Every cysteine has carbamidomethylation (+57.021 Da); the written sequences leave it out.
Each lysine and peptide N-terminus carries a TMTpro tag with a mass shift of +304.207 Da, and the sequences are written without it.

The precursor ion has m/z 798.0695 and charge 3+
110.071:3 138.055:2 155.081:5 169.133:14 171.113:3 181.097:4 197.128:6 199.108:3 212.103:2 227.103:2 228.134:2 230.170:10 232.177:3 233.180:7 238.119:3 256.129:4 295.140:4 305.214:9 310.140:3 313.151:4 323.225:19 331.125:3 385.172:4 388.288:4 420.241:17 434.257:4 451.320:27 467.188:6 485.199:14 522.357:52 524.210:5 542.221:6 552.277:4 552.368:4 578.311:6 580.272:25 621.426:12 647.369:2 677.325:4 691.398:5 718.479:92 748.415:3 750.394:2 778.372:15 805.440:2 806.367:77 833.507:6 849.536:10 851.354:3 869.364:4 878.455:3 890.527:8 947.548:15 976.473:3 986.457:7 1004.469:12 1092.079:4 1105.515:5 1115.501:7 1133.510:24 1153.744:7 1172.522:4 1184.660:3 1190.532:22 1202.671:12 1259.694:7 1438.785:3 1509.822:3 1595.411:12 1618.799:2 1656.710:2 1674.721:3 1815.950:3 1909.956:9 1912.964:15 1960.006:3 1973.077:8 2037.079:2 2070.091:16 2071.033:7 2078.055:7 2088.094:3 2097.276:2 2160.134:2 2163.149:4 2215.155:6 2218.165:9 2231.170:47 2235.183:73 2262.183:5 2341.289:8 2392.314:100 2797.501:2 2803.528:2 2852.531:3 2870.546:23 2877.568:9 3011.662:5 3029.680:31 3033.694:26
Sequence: DCPEPTEGPGTGGDPVAK (0.99)
Modified residues: only the fixed ones
Chemical formula: C89[13C]14H164N22[15N]4O36S
Calculated monoisotopic mass: 2391.1873 Da
Error: -0.3 ppm
Explained intensity: 45%
Protein match: Voltage-dependent T-type calcium channel subunit alpha-1H (Cacna1h, Q9EQ60)
Protein's organism: Rattus norvegicus
Precursor neutral mass: 2391.187 Da
Order taken from the database: P5-T6, P9-T11
Peak assignments:
y1 451.320
y2 522.357
y3 621.426
y4 718.479
y5 833.507
y6 890.527
y7 947.548
y10 1202.671
y11 1259.694
b1 420.241
b2 580.272
b3 677.325
b4 806.367
b6 1004.469
b7 1133.510
b8 1190.532
b14 1674.721
y10-18 1184.660
b6-18 986.457
b7-18 1115.501
b8-18 1172.522
b14-18 1656.710
a2 552.277
a4 778.372
a6 976.473
a7 1105.515
internal-GPG 212.103
internal-PGT-18 238.119
internal-PGT 256.129
internal-GPGT 313.151
internal-TGGD 331.125
internal-PTEG 385.172
internal-PGTGGD 485.199
tag ion 305.214

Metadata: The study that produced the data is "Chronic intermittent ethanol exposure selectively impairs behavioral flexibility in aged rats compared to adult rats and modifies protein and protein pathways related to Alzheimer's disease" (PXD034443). The sample analysed here came from Rattus norvegicus. Conditions of this sample: material: hippocampus; time: aged (70 weeks old at start); tmt mix: ethanol gavage and water gavage rats; fraction: 9. Digestion enzyme: trypsin. MS/MS acquired on Q Exactive HF.